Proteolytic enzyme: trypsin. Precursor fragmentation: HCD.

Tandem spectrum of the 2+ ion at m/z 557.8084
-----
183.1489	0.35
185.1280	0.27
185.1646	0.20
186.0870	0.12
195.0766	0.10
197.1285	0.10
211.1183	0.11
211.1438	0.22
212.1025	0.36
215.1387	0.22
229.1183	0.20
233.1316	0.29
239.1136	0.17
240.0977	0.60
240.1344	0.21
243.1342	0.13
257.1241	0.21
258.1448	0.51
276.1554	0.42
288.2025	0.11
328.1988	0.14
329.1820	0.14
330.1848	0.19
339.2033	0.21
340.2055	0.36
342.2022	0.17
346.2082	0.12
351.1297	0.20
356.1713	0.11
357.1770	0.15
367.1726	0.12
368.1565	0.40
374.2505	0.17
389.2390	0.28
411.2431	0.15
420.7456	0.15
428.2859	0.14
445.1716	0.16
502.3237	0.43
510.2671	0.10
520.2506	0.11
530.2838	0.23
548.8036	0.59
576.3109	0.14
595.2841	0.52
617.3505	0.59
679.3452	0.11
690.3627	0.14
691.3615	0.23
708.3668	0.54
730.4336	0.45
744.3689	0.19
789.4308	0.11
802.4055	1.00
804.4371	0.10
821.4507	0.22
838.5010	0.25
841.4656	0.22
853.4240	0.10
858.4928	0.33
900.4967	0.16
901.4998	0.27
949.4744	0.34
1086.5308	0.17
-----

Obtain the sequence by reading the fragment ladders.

Precursor: m/z 557.8084; charge: 2+; neutral mass: 1113.602 Da.

From a start of water plus a proton (19.018), the y ions read from the C-terminal end:
y2 276.1554: +257.1376 = maybe E + K, or R + T; order not shown
y3 389.2390: +113.0836 = L/I
y4 502.3237: +113.0847 = L/I
y5 617.3505: +115.0268 = D
y6 730.4336: +113.0831 = L/I
y7 858.4928: +128.0592 = Q
Subtract the last y ion from the whole peptide (MH+): 256.12 = perhaps Q + Q

From these steps alone: [256.12 Da]QLDLL[257.1376 Da]. Each L may be isoleucine.

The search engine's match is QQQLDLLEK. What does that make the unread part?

256.12 Da is QQ, whose residues add up to 256.117.
257.1376 Da is EK, whose residues add up to 257.138.
The peptide's calculated mass is 1113.603 Da.

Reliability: near certain, 99%
Assignments: b2-NH3+ 240.0977 | y5+ 617.3505 | prec-H2O++ 548.8036 | b6-H2O+ 708.3668 | b5-H2O+ 595.2841 | y2-H2O+ 258.1448 | y6+ 730.4336 | y4+ 502.3237 | y2+ 276.1554 | b3-NH3+ 368.1565 | y7+ 858.4928 | y3+ 389.2390 | y7-NH3+ 841.4656 | b7-H2O+ 821.4507 | int. LE-CO 215.1387 | b2+ 257.1241 | int. LD 229.1183 | b2-H2O+ 239.1136 | int. LDL 342.2022 | y7-H2O++ 420.7456 | int. QLD 357.1770 | int. LE 243.1342 | b3-H2O+ 367.1726
Probably co-isolated: ALESIAHFPESDAKR (3+, m/z 557.62): b2+ 185.1280 | y3+ 374.2505 | y5+ 576.3109 | y7+ 802.4055 | y8+ 949.4744 | y9+ 1086.5308